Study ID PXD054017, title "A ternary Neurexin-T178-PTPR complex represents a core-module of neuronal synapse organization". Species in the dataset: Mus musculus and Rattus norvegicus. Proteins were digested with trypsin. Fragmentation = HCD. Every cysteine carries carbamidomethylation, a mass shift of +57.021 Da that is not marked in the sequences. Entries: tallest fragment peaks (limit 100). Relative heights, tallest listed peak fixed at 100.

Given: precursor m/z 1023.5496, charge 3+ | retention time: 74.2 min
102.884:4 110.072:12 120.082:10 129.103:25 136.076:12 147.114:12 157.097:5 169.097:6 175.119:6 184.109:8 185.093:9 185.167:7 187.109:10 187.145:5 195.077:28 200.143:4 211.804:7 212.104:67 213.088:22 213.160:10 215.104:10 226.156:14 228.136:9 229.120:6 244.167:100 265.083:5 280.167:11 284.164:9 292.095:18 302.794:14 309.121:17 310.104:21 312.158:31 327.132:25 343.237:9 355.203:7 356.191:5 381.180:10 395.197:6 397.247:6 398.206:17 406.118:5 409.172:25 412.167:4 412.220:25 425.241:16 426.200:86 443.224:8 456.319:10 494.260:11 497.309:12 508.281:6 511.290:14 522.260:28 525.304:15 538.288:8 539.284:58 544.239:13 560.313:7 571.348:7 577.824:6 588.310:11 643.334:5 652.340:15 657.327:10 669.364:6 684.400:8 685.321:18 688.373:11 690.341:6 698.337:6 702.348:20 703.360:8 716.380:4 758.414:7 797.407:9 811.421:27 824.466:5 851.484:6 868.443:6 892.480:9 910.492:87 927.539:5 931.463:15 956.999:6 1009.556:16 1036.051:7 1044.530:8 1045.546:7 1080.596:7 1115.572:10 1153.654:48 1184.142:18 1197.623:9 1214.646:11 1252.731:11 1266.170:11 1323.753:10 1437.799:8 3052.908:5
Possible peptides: {"NPDVLYPSLNIGSFDLAVPEKIDDLVPK": "confident"}
PTMs: none
Error: +5.0 ppm
Bond coverage: 13 of 27
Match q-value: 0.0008
Species: Rattus norvegicus
Marked peaks: y1 = 147.114 | y2 = 244.167 | y3 = 343.237 | y4 = 456.319 | y5 = 571.348 | y10 = 1153.654 | y11 = 1252.731 | y12 = 1323.753 | y22++ = 1184.142 | b2 = 212.104 | b3 = 327.132 | b4 = 426.200 | b5 = 539.284 | b6 = 702.348 | y1-H2O = 129.103 | y2-H2O = 226.156 | b2-NH3 = 195.077 | b3-H2O = 309.121 | b3-NH3 = 310.104 | b4-NH3 = 409.172 | b5-NH3 = 522.260 | b6-NH3 = 685.321 | a2 = 184.109 | a4 = 398.206 | a5 = 511.290 | int(PS-CO) = 157.097 | int(PS) = 185.093 | int(VL-CO) = 185.167 | int(DV-CO) = 187.109 | int(PD) = 213.088 | int(VL) = 213.160 | int(DV) = 215.104 | int(LN) = 228.136 | int(DL) = 229.120 | int(PDV) = 312.158 | int(PSLN) = 412.220 | int(PDVL) = 425.241 | int(PSLNI) = 525.304 | int(PDVLY) = 588.310 | int(PEKIDD) = 698.337 | Imm-F = 120.082 | Imm-Y = 136.076